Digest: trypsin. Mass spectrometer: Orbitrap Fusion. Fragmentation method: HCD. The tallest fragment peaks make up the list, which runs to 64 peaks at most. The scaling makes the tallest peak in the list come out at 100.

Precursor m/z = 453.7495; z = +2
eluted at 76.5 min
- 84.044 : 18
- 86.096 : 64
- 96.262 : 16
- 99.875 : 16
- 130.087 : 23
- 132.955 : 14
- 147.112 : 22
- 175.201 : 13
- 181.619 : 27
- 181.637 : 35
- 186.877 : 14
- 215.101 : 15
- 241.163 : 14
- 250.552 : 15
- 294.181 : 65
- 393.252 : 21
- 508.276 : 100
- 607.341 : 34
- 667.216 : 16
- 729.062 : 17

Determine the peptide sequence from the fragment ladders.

The precursor, m/z 453.7495 with charge state 2+, has neutral mass 905.484 Da.

y series, C-terminal residue first, counted from water plus a proton (19.018):
y1 147.112: +128.094 = K
y2 294.181: +147.069 = F
y3 393.252: +99.071 = V
y4 508.276: +115.024 = D
y5 607.341: +99.065 = V
Step from the last y ion to MH+: 299.15 = a gap, perhaps L/I + W

From these steps alone: [299.15]VDVFK.

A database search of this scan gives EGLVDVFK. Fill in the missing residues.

299.15 Da is EGL, whose residues add up to 299.148.
The peptide's calculated mass is 905.486 Da.

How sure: 99%
Fragment ions:
m/z 84.04: Imm-E-18
m/z 86.10: Imm-L/I
m/z 130.09: y1-17
m/z 147.11: y1
m/z 215.10: int(VD)
m/z 294.18: y2
m/z 393.25: y3
m/z 508.28: y4
m/z 607.34: y5